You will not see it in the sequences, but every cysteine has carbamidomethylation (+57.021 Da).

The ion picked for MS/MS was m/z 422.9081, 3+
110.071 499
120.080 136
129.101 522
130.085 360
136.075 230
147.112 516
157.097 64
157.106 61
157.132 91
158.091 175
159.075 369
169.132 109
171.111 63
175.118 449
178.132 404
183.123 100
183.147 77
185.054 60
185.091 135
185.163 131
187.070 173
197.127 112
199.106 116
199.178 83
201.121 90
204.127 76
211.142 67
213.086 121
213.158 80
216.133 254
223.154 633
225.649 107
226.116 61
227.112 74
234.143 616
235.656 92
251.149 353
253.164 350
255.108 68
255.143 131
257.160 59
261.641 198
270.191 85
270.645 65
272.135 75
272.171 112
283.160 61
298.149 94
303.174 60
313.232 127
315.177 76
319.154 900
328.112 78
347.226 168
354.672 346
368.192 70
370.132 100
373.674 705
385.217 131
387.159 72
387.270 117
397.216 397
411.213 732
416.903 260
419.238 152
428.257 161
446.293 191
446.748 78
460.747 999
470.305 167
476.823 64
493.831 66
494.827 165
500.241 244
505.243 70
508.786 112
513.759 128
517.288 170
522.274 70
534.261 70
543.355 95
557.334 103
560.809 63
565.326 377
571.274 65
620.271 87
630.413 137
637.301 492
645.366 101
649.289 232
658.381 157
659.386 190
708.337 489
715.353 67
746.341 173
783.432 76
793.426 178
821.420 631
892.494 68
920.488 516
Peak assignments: y1 147.11; y2 234.14; y3 347.23; y4 446.29; y6 630.41; y9^2 508.79; y10^2 565.33; b2 251.15; b3^2 204.13; b4 522.27; b4^2 261.64; b5 637.30; b5^2 319.15; b6 708.34; b6^2 354.67; b7 821.42; b7^2 411.21; b8 920.49; b8^2 460.75; b9^2 517.29; b10^2 560.81; y1-H2O 129.10; y1-NH3 130.09; y2-H2O 216.13; b4-NH3 505.24; b5-NH3 620.27; a2 223.15; a7 793.43; a8 892.49; p-H2O^3 416.90; int. DA-CO 159.08; int. IV-CO 185.16; int. DA 187.07; int. LS 201.12; int. IV 213.16; int. LR 270.19; int. RD 272.14; int. LRD 385.22; int. RDD 387.16; int. LRDD 500.24; imm. H 110.07
Best match: HLRDDAIVLSK, 99%
Molecular formula: C55H95N17O17
Calculated monoisotopic mass: 1265.7092 Da
Mass error: -5.3 ppm
Share of listed intensity explained: 61%
Residues whose order the peaks leave open: none

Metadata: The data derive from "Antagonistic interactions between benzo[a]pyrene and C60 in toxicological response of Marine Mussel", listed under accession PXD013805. organism=Mytilus galloprovincialis. The sample: material: digestive gland. Cleavage enzyme: trypsin. The spectra were recorded on LTQ Orbitrap Velos.